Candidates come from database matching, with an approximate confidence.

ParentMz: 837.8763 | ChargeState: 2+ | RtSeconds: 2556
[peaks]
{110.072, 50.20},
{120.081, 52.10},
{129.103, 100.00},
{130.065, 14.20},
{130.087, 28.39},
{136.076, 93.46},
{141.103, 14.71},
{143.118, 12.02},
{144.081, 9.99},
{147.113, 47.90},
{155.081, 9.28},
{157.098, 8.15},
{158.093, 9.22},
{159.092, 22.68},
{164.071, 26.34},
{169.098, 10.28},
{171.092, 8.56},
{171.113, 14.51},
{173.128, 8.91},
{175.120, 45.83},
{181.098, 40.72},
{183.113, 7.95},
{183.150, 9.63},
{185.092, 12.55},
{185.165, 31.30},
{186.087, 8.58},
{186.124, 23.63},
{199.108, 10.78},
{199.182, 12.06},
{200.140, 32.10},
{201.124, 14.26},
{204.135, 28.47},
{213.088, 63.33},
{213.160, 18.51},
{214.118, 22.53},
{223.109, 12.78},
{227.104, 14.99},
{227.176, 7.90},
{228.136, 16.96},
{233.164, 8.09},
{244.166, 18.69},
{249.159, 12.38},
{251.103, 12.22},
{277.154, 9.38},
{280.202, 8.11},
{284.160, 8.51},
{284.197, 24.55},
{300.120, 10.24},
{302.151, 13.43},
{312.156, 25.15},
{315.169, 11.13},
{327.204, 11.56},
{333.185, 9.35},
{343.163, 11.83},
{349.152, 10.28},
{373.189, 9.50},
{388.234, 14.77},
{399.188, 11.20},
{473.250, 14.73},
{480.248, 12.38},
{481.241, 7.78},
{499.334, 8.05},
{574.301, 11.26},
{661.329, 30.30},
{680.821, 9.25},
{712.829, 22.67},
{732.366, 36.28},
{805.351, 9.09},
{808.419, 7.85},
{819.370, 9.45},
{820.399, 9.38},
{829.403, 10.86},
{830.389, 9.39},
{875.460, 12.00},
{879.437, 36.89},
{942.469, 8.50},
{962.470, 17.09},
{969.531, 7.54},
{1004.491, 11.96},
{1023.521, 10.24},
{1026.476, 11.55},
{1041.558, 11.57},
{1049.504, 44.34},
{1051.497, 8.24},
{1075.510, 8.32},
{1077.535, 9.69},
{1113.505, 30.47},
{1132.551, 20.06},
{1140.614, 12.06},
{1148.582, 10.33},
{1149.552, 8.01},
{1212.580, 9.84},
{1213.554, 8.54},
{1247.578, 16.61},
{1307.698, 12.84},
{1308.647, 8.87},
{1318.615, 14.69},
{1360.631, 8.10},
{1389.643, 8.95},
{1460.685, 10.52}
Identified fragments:
175.120	y1 +R
388.234	y3 +VN
574.301	y5 +AD
661.329	y6 +S
732.366	y7 +A
879.437	y8 +F
1026.476	y9 +M(ox)
1113.505	y10 +S
1212.580	y11 +V
712.829	y13²⁺ +PD
251.103	b2 +YS
158.093	y1-NH3
962.470	y9-CH4SO
1049.504	y10-CH4SO
1148.582	y11-CH4SO
223.109	a2
300.120	internal SPD
312.156	internal PDV
399.188	internal SPDV
120.081	Imm-F
136.076	Imm-Y
Possible sequences:
  YSPDVSM(ox)FASADVNR (prob. 0.99)
Modifications: oxidation on M7 | Formula: C71H107N19O26S | Monoisotopic mass: 1673.7355 Da | Bonds covered: 10 of 14 | Order taken from the database: Y1-S2, P3-D4, A11-D12, V13-N14

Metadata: For digestion, trypsin was used. How were the ions fragmented? By HCD.